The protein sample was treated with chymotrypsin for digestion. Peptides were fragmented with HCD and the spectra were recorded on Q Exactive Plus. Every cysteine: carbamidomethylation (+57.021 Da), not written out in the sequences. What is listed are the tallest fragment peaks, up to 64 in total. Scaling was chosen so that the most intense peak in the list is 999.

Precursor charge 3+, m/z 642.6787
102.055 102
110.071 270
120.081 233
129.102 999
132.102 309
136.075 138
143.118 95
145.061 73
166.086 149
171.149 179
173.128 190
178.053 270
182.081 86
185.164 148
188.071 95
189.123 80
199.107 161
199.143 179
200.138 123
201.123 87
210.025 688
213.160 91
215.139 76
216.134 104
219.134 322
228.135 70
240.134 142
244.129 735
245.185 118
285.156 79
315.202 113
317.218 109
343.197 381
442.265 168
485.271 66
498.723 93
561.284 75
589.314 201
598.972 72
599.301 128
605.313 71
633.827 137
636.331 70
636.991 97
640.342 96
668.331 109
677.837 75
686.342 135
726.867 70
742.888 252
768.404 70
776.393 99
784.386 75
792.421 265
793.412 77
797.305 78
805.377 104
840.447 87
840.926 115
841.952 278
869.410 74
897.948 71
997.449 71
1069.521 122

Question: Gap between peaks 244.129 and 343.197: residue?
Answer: Observed difference: 99.068. Matching residue: valine (V). Residue mass: 99.068.

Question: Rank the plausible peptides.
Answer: {"SGVVVISSKDSVQHQGVSL": "99%"}

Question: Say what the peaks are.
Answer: 244.129 = b3; 343.197 = b4; 219.134 = y2; 132.102 = y1; 841.952 = y16²⁺; 110.071 = immonium H; 792.421 = y15²⁺; 742.888 = y14²⁺; 442.265 = b5; 633.827 = y12-H2O²⁺; 686.342 = y13²⁺; 1069.521 = y10; 315.202 = a4; 216.134 = a3; 640.342 = y6; 201.123 = y2-H2O; 285.156 = internal QGV; 677.837 = y13-NH3²⁺; 145.061 = b2; 768.404 = y7; 485.271 = y5-H2O

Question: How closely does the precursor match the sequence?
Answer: Expected m/z 642.6812; deviation -3.9 ppm.

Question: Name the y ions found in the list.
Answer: y1, y2, y6, y7, y10, y13, y14, y15 and y16.